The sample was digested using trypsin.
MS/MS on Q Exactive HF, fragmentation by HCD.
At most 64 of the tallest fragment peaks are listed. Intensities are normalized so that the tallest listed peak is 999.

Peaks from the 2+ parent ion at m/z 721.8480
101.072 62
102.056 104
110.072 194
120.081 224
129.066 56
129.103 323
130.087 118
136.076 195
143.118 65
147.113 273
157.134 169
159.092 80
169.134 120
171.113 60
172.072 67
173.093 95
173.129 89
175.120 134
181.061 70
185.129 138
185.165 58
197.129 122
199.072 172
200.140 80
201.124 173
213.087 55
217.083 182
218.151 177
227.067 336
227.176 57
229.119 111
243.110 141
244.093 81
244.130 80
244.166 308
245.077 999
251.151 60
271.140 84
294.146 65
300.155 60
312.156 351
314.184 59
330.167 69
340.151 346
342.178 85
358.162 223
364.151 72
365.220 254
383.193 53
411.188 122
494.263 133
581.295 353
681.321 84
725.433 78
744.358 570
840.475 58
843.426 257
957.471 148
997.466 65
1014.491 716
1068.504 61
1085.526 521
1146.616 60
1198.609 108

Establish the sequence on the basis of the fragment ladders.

The precursor, m/z 721.8480 with charge state 2+, has neutral mass 1441.681 Da.

Starting from water plus a proton (19.018), the y series reads from the C-terminus:
y1 147.113: +128.095 = K
y2 218.151: +71.038 = A
y3 365.220: +147.069 = F
y4 494.263: +129.043 = E
y5 581.295: +87.032 = S
y6 744.358: +163.063 = Y
y7 843.426: +99.068 = V
y8 957.471: +114.045 = N
y9 1014.491: +57.020 = G
y10 1085.526: +71.035 = A
y11 1198.609: +113.083 = L/I
What is left from the last y ion to MH+: 244.08 = a gap that fits D + E, or M(+15.99) + P (order open)

The b series is read from the N-terminus and starts from a proton (1.007):
b2 245.077: +244.070 = a gap that fits D + E, or M(+15.99) + P (order open)
b3 358.162: +113.085 = L/I

Together the steps give <244.070>LAGNVYSEFAK, with each open stretch written as its mass. Each L may be isoleucine.

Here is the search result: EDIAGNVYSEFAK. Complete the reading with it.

- ED: calculated 244.070, observed 244.070
Whole peptide: calculated 1441.673 Da, measured 1441.681.

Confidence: confident
Assignments: 147.113 [y1+], 218.151 [y2+], 365.220 [y3+], 494.263 [y4+], 581.295 [y5+], 744.358 [y6+], 843.426 [y7+], 957.471 [y8+], 1014.491 [y9+], 1085.526 [y10+], 1198.609 [y11+], 245.077 [b2+], 358.162 [b3+], 129.103 [y1-H2O+], 130.087 [y1-NH3+], 200.140 [y2-H2O+], 201.124 [y2-NH3+], 997.466 [y9-NH3+], 1068.504 [y10-NH3+], 227.067 [b2-H2O+], 340.151 [b3-H2O+], 411.188 [b4-H2O+], 681.321 [b7-H2O+], 102.056 [a1+], 217.083 [a2+], 330.167 [a3+], 101.072 [int. AG-CO], 129.066 [int. AG], 157.134 [int. IA-CO], 172.072 [int. GN], 185.129 [int. IA], 229.119 [int. DI], 243.110 [int. AGN], 271.140 [int. GNV], 300.155 [int. DIA], 342.178 [int. AGNV], 364.151 [int. SEF], 120.081 [imm. F], 136.076 [imm. Y]